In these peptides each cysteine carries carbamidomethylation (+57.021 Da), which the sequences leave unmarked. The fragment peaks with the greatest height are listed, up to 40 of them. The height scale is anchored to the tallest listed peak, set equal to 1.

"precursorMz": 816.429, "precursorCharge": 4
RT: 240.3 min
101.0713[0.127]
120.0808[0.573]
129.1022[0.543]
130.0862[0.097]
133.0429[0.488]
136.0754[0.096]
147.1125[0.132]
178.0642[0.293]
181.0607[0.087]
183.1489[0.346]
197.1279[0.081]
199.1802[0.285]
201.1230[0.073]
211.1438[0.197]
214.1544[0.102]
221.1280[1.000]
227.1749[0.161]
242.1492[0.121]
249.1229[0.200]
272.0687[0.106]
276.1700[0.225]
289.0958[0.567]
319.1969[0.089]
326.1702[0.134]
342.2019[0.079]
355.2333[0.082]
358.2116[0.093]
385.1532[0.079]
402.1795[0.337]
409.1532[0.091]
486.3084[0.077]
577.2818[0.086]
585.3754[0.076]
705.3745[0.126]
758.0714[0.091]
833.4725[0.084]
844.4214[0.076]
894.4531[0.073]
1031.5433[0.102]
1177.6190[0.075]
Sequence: TFCQLILDPIFKVFDAIM(ox)NFKKEETAK 90%
Modifications: oxidation on M18 | Chemical formula: C151H236N34O42S2 | Calculated monoisotopic mass: 3261.6818 Da | Protein's organism: Homo sapiens | Measured neutral mass: 3261.687 Da | Residues whose order the peaks leave open: T1-F2, Q4-D8, P9-I10, F11-V13, F14-F20, T25-A26
Assigned peaks:
147.11	y1
319.20	y3
577.28	y5
705.37	y6
833.47	y7
844.42	y14^2
1031.54	y17^2
758.07	y19^3
249.12	b2
409.15	b3
129.10	y1-H2O
130.09	y1-NH3
201.12	y2-NH3
1177.62	y10-CH4SO
221.13	a2
326.17	internal LDP
342.20	internal ILD
355.23	internal QLI
358.21	internal PIF
402.18	internal CQL
486.31	internal PIFK
585.38	internal PIFKV
101.07	imm Q
120.08	imm F
133.04	imm C(cam)

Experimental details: Sample organism: Homo sapiens. Proteins were digested with trypsin. Fragmentation method: HCD.